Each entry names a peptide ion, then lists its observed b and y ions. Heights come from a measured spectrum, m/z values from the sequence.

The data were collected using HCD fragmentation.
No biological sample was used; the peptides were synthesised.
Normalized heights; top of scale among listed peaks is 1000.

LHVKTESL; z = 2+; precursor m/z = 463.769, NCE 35
- 110.071=480 imm. H
- 132.102=350 y1
- 219.134=340 y2
- 251.150=1000 b2
- 350.219=290 b3
- 398.222=240 b7++
- 407.227=860 y7++
- 577.319=300 y5
- 676.388=470 y6
- 708.404=40 b6
- 795.436=60 b7
- 813.446=110 y7

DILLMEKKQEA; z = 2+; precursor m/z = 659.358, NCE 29
- 219.098=30 y2
- 229.118=940 b2
- 342.202=1000 b3
- 347.156=60 y3
- 432.218=110 y7++
- 455.286=280 b4
- 475.251=210 y4
- 488.760=360 y8++
- 545.302=700 y9++
- 550.313=70 b9++
- 586.327=60 b5
- 601.844=100 y10++
- 603.346=220 y5
- 614.834=140 b10++
- 715.370=60 b6
- 732.389=280 y6
- 863.429=630 y7
- 971.559=70 b8
- 976.513=380 y8
- 1089.597=160 y9
- 1099.618=40 b9

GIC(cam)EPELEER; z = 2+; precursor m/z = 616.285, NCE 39
- 171.113=110 b2
- 175.119=260 y1
- 304.162=280 y2
- 331.143=90 b3
- 386.695=60 y6++
- 433.204=70 y3
- 451.217=20 y7++
- 546.288=260 y4
- 675.331=120 y5
- 772.384=1000 y6
- 901.426=130 y7
- 1061.457=180 y8

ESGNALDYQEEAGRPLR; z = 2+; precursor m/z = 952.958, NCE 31
- 175.119=120 y1
- 385.256=140 y3
- 388.146=20 b4
- 459.183=40 b5
- 598.378=20 y5
- 609.815=1000 y10++
- 667.328=50 y11++
- 669.415=80 y6
- 687.294=30 b7
- 723.870=30 y12++
- 759.389=50 y13++
- 798.458=50 y7
- 816.410=20 y14++
- 844.921=60 y15++
- 888.437=220 y16++
- 927.501=20 y8
- 1055.559=20 y9
- 1218.623=60 y10
- 1333.650=30 y11
- 1520.661=30 b14
- 1730.798=20 b16

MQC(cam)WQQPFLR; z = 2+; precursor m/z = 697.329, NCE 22
- 175.119=160 y1
- 260.106=580 b2
- 288.203=60 y2
- 420.137=390 b3
- 435.271=40 y3
- 532.324=960 y4
- 567.779=370 y8++
- 606.216=120 b4
- 631.809=220 y9++
- 660.383=450 y5
- 734.275=180 b5
- 788.441=390 y6
- 862.333=330 b6
- 974.521=420 y7
- 1106.455=30 b8
- 1134.551=1000 y8
- 1219.539=100 b9
- 1262.610=30 y9

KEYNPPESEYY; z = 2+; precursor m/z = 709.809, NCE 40
- 182.081=1000 y1
- 258.145=70 b2
- 345.145=470 y2
- 421.208=210 b3
- 535.251=300 b4
- 619.272=50 b10++
- 632.304=260 b5
- 787.314=40 y6
- 858.399=120 b7
- 884.367=150 y7
- 945.431=130 b8
- 1074.474=240 b9

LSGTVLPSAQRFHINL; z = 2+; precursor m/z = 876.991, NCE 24
- 359.193=83 b4
- 458.261=250 b5
- 571.345=167 b6
- 591.823=125 y10++
- 648.365=125 y11++
- 697.881=250 b13++
- 754.423=292 b14++
- 776.933=83 y14++
- 811.444=208 b15++
- 820.449=125 y15++
- 1182.638=1000 y10
- 1257.695=42 b12
- 1295.722=208 y11
- 1394.790=83 y12

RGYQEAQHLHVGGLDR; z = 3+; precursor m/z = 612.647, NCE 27
- 175.119=390 y1
- 317.651=20 b5++
- 353.169=50 b6++
- 377.204=500 y7++
- 417.199=20 b7++
- 433.746=160 y8++
- 460.251=50 y4
- 485.728=1000 b8++
- 502.275=220 y9++
- 505.252=30 b4
- 517.273=730 y5
- 542.270=510 b9++
- 566.305=20 y10++
- 601.823=160 y11++
- 610.800=820 b10++
- 616.341=660 y6
- 634.294=150 b5
- 660.334=400 b11++
- 688.845=70 b12++
- 705.331=100 b6
- 717.355=30 b13++
- 753.400=1000 y7
- 773.897=40 b14++
- 831.411=400 b15++
- 833.390=510 b7
- 840.416=110 y15++
- 866.484=190 y8
- 970.449=210 b8
- 1003.543=60 y9
- 1083.533=290 b9

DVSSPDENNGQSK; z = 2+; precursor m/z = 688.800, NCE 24
- 215.103=460 b2
- 234.145=80 y2
- 302.135=140 b3
- 389.167=70 b4
- 486.219=30 b5
- 494.720=890 y9++
- 533.268=50 y5
- 538.236=310 y10++
- 581.752=290 y11++
- 647.311=60 y6
- 776.353=40 y7
- 891.380=80 y8
- 988.433=1000 y9
- 1075.465=180 y10
- 1162.497=350 y11

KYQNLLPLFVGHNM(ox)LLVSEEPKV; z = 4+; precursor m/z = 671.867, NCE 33
- 118.086=100 y1
- 246.181=120 y2
- 267.637=30 b4++
- 292.166=20 b2
- 324.179=120 b5++
- 343.234=950 y3
- 344.679=20 y6++
- 380.721=100 b6++
- 394.213=40 y7++
- 420.224=60 b3
- 429.248=60 b7++
- 472.277=100 y4
- 534.267=570 b4
- 557.961=30 b14+++
- 601.319=110 y5
- 633.350=30 b16+++
- 642.345=150 y17+++
- 647.351=1000 b5
- 688.351=540 y6
- 706.366=60 y12++
- 734.877=130 y13++
- 760.435=570 b6
- 762.920=80 b13++
- 781.412=30 b20+++
- 784.411=140 y14++
- 787.420=490 y7
- 836.437=280 b14++
- 857.488=70 b7
- 857.945=310 y15++
- 892.979=250 b15++
- 900.504=120 y8
- 914.487=170 y16++
- 949.521=90 b16++
- 963.014=480 y17++
- 970.572=90 b8
- 1013.588=50 y9
- 1274.666=30 y11

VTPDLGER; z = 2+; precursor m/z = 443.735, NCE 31
- 175.119=100 y1
- 201.123=240 b2
- 304.162=20 y2
- 343.677=810 y6++
- 361.183=170 y3
- 394.201=40 y7++
- 474.267=720 y4
- 589.294=550 y5
- 686.347=1000 y6
- 787.394=40 y7